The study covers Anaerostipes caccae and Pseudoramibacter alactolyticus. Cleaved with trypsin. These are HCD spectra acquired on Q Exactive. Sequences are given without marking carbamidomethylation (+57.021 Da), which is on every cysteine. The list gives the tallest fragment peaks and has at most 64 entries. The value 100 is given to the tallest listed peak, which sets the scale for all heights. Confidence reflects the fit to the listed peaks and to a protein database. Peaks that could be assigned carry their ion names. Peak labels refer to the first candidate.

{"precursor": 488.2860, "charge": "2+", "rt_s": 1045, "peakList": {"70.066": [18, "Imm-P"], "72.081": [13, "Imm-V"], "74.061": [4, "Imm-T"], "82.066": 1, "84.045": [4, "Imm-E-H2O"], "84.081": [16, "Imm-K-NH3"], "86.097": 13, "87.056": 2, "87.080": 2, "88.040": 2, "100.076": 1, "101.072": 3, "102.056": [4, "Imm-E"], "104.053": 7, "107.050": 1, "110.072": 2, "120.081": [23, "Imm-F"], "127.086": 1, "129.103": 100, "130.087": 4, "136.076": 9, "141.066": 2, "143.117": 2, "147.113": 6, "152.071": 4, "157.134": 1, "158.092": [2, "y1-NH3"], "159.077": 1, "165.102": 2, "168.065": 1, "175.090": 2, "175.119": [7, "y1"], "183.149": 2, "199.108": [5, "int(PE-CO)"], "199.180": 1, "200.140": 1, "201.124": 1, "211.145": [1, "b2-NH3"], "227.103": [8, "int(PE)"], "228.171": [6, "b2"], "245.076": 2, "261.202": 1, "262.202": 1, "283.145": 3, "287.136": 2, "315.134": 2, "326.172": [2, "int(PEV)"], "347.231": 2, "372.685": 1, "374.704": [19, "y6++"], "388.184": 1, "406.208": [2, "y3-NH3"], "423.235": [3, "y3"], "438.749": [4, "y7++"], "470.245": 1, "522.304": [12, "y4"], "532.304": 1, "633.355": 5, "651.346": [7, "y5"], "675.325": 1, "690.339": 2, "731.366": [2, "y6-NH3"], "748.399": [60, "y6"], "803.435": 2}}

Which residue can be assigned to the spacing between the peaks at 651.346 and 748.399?
It works out to 97.053, which fits proline (P) (residue mass 97.053).

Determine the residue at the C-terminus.
Arginine, i.e. R.

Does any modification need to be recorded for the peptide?
No, none.

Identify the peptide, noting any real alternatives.
VKPEVFTR
Posterior probability: 99%